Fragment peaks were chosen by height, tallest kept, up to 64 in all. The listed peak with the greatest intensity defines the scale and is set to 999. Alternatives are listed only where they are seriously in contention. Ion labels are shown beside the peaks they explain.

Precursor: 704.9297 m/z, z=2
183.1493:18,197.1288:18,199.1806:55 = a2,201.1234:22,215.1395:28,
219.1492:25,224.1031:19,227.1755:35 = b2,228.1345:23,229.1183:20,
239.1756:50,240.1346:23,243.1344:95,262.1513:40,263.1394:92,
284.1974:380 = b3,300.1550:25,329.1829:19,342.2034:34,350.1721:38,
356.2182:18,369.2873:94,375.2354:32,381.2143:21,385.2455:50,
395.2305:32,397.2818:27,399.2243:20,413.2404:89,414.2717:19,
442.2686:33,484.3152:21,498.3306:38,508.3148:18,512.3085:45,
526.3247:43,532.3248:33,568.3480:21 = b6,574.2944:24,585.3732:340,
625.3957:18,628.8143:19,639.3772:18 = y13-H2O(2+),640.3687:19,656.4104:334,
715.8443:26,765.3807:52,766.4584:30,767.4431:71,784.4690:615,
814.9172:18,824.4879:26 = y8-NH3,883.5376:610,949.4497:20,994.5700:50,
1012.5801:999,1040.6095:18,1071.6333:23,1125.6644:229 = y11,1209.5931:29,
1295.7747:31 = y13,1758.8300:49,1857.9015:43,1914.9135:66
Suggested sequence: IIGAVNTVIPLGNK
ID confidence: 0.90
Modified residues: none
Mass error: -0.1 ppm
Matched intensity: 14%
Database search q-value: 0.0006
Protein match: Pentafunctional AROM polypeptide (ARO1, A6ZY89)
Taxon: Saccharomyces cerevisiae
Precursor neutral mass: 1407.845 Da

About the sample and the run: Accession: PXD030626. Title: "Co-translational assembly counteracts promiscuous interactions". The biological source of the sample is Saccharomyces cerevisiae. Protein digestion was performed with trypsin. Measured on Orbitrap Fusion Lumos. These are deconvoluted peaks, so an ion of higher charge, the precursor included, can appear at its 1+ m/z.